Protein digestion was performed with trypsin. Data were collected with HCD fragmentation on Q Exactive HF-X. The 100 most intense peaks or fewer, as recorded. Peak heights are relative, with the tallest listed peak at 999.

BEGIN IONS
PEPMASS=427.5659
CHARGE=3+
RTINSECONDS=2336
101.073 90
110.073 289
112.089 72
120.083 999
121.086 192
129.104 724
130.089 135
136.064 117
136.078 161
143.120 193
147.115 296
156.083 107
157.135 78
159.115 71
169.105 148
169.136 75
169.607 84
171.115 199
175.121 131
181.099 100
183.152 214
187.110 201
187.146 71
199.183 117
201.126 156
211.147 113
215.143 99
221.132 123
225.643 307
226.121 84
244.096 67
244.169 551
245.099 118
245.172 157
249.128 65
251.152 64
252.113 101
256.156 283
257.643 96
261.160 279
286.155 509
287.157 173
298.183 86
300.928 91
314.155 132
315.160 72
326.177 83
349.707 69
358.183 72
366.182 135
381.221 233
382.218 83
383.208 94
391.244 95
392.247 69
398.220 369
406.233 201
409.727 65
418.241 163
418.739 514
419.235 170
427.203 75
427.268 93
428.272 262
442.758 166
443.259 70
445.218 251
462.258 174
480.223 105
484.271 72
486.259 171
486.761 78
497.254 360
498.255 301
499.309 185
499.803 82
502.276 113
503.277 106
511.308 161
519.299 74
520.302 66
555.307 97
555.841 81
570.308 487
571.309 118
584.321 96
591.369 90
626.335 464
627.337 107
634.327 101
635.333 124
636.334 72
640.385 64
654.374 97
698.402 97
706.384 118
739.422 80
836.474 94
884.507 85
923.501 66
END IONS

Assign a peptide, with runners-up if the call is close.
M[Oxidation]PLSPLDIHNK
ID confidence: high, 99%

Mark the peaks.
- 129.104: y1-H2O
- 418.739: y7^2
- 626.335: y5
- 398.220: y3
- 147.115: y1
- 110.073: Imm-H
- 256.156: y4^2
- 261.160: y2
- 445.218: b4
- 381.221: b4-CH4SO
- 406.233: precursor-CH4SO^3
- 462.258: y8^2
- 511.308: y4
- 130.089: y1-NH3
- 366.182: int. DIH
- 706.384: b7-CH4SO
- 245.099: b2
- 627.337: y5 isotope
- 480.223: int. DIHN
- 181.099: b2-CH4SO
- 836.474: y7
- 326.177: int. PLD
- 739.422: y6
- 358.183: b3
- 923.501: y8
Probable second peptide in the scan: REPNFDQFPK/3 at m/z 426.55, with y2 244.169, b2 286.155, b3 383.208, b4 497.254, y4 519.299, y5 634.327